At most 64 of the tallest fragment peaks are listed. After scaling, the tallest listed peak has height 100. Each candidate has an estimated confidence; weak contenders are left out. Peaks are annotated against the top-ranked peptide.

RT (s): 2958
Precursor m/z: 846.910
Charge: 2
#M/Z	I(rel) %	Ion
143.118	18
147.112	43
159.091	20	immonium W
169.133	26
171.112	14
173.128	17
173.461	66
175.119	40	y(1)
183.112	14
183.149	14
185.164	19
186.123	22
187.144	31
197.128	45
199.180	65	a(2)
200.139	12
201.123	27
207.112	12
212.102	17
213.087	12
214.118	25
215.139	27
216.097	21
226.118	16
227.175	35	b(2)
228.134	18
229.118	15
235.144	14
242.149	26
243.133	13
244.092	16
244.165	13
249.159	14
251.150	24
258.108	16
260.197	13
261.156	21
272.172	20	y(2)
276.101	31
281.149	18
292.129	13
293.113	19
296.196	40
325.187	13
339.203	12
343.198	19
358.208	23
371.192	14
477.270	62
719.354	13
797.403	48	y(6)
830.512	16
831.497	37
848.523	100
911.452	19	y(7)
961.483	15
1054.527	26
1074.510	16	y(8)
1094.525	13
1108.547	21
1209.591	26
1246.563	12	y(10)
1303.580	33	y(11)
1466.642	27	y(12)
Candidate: ILYGGDYNPNQWPR
Assignment confidence: high
Explained intensity: 21%; Backbone bonds with an ion: 8 of 13; Order not shown by the fragments: G5-D6, P9-W12

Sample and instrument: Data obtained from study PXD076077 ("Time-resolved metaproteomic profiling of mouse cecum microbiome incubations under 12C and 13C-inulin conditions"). The protease used was trypsin. Tandem mass spectra were obtained on Orbitrap Fusion by means of HCD fragmentation.